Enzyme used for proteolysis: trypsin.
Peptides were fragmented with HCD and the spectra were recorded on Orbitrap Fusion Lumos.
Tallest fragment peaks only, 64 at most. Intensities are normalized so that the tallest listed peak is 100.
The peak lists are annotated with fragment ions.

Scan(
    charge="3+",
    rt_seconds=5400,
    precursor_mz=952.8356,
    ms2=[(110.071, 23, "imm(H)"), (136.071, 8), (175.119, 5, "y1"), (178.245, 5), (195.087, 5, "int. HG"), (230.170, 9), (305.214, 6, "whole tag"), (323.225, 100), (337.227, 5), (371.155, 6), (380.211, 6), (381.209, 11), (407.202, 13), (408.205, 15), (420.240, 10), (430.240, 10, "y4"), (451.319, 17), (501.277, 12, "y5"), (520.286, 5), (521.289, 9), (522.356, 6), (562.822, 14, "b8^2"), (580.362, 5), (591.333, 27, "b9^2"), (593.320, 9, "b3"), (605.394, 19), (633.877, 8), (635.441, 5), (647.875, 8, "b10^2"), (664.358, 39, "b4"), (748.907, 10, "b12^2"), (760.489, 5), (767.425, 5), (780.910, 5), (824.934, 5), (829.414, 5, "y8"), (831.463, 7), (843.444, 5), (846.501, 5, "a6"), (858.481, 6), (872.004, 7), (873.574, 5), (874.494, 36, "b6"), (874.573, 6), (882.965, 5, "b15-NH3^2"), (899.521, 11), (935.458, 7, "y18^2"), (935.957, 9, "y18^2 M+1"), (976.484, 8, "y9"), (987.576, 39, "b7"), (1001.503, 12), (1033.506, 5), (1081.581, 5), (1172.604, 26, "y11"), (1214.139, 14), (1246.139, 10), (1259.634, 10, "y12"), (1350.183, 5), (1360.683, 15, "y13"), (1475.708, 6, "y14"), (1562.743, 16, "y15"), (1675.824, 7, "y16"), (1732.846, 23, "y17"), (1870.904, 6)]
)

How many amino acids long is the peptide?
The peptide has 25 residues.

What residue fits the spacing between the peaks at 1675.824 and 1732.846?
A residue mass of 57.021, that of glycine (G), matches the observed gap of 57.022.

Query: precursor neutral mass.
In daltons, 2855.485, from (m/z − 1.00728) × 3.

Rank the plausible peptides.
(+304.21)-SNSAPLIHGLSDTSPVFQAEAPSAR
Estimated confidence: 99%

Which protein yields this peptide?
PPP2R1A-PPP2R2A-interacting phosphatase regulator 1 (PABIR1, Q96E09), residues 35 to 59.